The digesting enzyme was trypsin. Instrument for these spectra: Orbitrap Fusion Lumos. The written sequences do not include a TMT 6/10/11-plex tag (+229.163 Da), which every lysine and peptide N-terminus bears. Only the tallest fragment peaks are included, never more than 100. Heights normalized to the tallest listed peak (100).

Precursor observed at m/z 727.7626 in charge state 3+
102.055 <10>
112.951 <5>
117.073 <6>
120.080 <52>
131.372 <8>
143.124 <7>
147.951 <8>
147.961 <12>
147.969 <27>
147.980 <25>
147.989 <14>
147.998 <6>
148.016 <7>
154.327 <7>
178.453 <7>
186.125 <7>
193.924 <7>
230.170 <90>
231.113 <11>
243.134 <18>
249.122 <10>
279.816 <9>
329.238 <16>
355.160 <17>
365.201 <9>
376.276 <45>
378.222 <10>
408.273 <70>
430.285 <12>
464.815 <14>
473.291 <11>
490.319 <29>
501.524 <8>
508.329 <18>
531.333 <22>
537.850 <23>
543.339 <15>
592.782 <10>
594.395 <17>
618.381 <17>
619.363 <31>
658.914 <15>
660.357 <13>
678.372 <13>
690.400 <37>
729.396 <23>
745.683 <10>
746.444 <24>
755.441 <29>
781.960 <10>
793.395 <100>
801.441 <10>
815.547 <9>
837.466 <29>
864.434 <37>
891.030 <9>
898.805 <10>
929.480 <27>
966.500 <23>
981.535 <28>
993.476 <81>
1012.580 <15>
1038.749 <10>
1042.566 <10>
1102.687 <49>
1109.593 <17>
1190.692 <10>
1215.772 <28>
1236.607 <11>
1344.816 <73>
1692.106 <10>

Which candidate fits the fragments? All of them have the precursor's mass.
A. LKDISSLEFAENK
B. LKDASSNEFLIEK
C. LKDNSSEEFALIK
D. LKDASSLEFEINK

Answer: A
Series b and y, matched ions: 15 for A, 3 for B, 3 for C and 4 for D.

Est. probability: 99%
Peak labels: 102.055 = E immonium; 120.080 = F immonium; 230.170 = tag ion; 376.276 = y1; 408.273 = b3^2; 464.815 = b4^2; 473.291 = y2-NH3; 490.319 = y2; 508.329 = b5^2; 543.339 = b6-NH3^2; 619.363 = y3; 690.400 = y4; 746.444 = b9^2; 781.960 = b10^2; 815.547 = b3; 837.466 = y5; 966.500 = y6; 1102.687 = b6; 1215.772 = b7; 1344.816 = b8